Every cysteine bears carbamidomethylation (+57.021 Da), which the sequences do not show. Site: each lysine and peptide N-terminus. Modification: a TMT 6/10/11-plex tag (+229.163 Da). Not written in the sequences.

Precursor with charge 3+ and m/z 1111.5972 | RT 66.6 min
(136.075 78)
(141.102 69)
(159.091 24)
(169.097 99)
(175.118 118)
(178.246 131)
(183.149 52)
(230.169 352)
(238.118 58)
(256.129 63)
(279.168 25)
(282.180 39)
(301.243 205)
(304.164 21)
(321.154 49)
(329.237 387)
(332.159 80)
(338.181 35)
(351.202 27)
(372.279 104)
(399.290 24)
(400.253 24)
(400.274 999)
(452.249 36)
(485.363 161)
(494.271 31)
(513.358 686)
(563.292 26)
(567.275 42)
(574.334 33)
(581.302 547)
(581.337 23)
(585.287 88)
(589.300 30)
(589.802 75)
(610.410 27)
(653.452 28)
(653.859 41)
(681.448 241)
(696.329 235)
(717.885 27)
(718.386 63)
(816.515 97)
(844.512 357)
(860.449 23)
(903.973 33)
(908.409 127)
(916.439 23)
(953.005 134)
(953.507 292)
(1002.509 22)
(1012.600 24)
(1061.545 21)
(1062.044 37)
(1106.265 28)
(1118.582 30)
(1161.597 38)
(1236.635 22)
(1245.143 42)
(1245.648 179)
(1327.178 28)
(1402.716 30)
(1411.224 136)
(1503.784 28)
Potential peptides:
1. VALPAYPASLTDVSLVLSELRPN(+0.98)DSGVYR, probability 98%
PTMs: deamidation on N23
Molecular formula: C147[13C]4H243N36[15N]O47
Calculated monoisotopic mass: 3331.7867 Da
Precursor error: -5.1 ppm
Bond coverage: 15 of 28
Species: Mus musculus
Fragment annotation:
(136.075 78) imm(Y)
(141.102 69) internal PA-CO
(159.091 24) n/a
(169.097 99) internal PA
(175.118 118) y1+
(178.246 131) n/a
(183.149 52) n/a
(230.169 352) intact tag
(238.118 58) internal PAS-H2O
(256.129 63) internal PAS
(279.168 25) n/a
(282.180 39) internal ALP
(301.243 205) a1+
(304.164 21) n/a
(321.154 49) y2-NH3+
(329.237 387) b1+
(332.159 80) internal PAY
(338.181 35) y2+
(351.202 27) n/a
(372.279 104) a2+
(399.290 24) n/a
(400.253 24) n/a
(400.274 999) b2+
(452.249 36) n/a
(485.363 161) a3+
(494.271 31) y4+
(513.358 686) b3+
(563.292 26) y5-H2O+
(567.275 42) n/a
(574.334 33) n/a
(581.302 547) y5+
(581.337 23) n/a
(585.287 88) internal PASLTD
(589.300 30) y10++
(589.802 75) n/a
(610.410 27) b4+
(653.452 28) a5+
(653.859 41) n/a
(681.448 241) b5+
(696.329 235) y6+
(717.885 27) n/a
(718.386 63) n/a
(816.515 97) a6+
(844.512 357) b6+
(860.449 23) n/a
(903.973 33) n/a
(908.409 127) y8+
(916.439 23) n/a
(953.005 134) y17++
(953.507 292) y17++ isotope
(1002.509 22) n/a
(1012.600 24) b8+
(1061.545 21) n/a
(1062.044 37) n/a
(1106.265 28) n/a
(1118.582 30) n/a
(1161.597 38) n/a
(1236.635 22) y23-NH3++
(1245.143 42) y23++
(1245.648 179) n/a
(1327.178 28) n/a
(1402.716 30) n/a
(1411.224 136) n/a
(1503.784 28) n/a

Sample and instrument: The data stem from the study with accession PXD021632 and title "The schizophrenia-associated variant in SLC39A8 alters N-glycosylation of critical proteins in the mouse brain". Derived from Mus musculus. Sample details: material: cerebral cortex; time: adult; extract: N-glycopeptides (HILIC and multi-lectin enrichment, PNGase F deglycosylated); fraction: 13. The digest was prepared with trypsin. Recorded with HCD fragmentation (instrument: Orbitrap Fusion Lumos).